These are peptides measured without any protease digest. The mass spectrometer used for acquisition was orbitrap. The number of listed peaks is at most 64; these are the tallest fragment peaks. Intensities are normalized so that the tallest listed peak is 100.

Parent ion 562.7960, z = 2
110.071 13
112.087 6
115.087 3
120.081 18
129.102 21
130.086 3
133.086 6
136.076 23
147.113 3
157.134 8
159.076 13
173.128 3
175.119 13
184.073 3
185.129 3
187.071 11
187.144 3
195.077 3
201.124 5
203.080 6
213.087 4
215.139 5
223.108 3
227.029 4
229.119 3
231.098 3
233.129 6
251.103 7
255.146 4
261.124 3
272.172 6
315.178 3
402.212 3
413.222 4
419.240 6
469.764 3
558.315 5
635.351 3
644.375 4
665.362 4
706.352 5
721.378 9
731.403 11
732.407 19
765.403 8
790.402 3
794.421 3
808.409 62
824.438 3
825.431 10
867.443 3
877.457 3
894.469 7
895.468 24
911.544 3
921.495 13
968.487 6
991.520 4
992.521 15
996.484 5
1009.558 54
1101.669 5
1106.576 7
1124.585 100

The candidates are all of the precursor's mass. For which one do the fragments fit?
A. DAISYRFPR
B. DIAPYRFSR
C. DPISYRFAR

Option A.

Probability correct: 99%
Fragment assignments: 112.087 -> imm. R-17; 120.081 -> imm. F; 136.076 -> imm. Y; 157.134 -> internal-AI-28; 159.076 -> a2; 173.128 -> internal-IS-28; 175.119 -> y1; 185.129 -> internal-AI; 187.071 -> b2; 201.124 -> internal-IS; 223.108 -> internal-SY-28; 251.103 -> internal-SY; 255.146 -> y2-17; 272.172 -> y2; 402.212 -> y3-17; 413.222 -> y6^2; 419.240 -> y3; 469.764 -> y7^2; 558.315 -> y4-17; 706.352 -> b6; 721.378 -> y5-17; 808.409 -> y6-17; 825.431 -> y6; 921.495 -> y7-17; 1009.558 -> y8; 1124.585 -> parent